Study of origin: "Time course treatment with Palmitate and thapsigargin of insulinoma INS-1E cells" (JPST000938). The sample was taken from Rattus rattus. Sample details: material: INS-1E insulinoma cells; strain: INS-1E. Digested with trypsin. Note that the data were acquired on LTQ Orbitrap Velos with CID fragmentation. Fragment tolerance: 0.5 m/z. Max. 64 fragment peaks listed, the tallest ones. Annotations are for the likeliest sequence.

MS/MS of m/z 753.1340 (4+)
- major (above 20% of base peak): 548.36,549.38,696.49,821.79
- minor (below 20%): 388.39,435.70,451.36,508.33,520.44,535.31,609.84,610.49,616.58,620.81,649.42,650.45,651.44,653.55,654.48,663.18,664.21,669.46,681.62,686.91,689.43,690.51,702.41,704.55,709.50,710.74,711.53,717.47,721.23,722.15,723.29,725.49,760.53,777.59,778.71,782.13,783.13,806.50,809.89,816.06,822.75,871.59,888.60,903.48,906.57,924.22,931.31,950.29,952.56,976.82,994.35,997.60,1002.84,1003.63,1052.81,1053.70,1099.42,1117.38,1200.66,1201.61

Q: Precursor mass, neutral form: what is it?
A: 3008.507 Da = 4 × (m/z − 1.00728).

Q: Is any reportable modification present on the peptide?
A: Yes, the following: an iTRAQ 8-plex tag on the N-terminus and an iTRAQ 8-plex tag on K23.

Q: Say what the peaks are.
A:
  451.36 y1
  548.36 y2
  549.38 y2 13C
  609.84 b8++
  649.42 y3
  650.45 y3 13C
  653.55 b9++
  710.74 b10++
  760.53 y4-NH3
  777.59 y4
  778.71 y4 13C
  783.13 b12++
  888.60 b14++ or y5-H2O
  906.57 y5
  924.22 b15++
  952.56 b16++
  1052.81 b18++
  1117.38 b19++
  1200.66 b8-H2O

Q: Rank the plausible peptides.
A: [+304.2054]-ANRTEENVSDGSPNAGTVEQTPK[+304.2054]
Conf.: 0.99